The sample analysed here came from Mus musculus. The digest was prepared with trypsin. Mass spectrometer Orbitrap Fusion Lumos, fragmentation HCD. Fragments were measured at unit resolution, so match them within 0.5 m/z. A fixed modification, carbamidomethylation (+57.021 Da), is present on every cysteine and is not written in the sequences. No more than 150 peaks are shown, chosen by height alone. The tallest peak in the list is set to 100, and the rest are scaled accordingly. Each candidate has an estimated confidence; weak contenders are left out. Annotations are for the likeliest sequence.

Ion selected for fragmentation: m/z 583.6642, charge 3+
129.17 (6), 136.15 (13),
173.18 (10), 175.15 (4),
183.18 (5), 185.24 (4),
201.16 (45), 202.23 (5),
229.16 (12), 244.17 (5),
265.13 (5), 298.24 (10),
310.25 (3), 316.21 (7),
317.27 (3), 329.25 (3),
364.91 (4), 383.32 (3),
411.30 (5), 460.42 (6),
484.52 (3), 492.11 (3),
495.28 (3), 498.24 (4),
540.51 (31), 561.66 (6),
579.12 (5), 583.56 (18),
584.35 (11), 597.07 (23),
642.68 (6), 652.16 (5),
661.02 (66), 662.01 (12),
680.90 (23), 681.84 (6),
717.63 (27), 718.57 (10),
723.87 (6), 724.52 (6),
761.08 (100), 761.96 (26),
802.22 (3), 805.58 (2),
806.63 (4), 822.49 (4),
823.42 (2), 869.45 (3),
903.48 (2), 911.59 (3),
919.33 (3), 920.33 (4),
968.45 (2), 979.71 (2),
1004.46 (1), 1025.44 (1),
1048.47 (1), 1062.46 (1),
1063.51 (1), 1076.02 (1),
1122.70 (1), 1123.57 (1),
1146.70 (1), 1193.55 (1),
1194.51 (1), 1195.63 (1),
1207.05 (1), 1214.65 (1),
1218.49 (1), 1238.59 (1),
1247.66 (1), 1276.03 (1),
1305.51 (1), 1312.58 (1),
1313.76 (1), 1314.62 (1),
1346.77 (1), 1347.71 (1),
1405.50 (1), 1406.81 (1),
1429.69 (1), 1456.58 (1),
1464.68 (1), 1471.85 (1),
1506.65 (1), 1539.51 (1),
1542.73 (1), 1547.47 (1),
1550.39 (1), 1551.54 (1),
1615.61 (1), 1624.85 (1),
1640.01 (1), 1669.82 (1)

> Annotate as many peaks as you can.
| m/z | ion |
|---|---|
| 175.15 | y1 +R |
| 244.17 | y4++ +NVV |
| 492.11 | y8++ |
| 540.51 | y9++ +P |
| 597.07 | y10++ +L |
| 661.02 | y11++ +Q |
| 717.63 | y12++ +I |
| 761.08 | y13++ +S |
| 229.16 | b2 +DL |
| 316.21 | b3 +S |
| 298.24 | b3-H2O |
| 411.30 | b4-H2O |
| 201.16 | a2 |

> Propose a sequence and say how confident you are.
1) DLSIQLPRPNQNVVR, 99%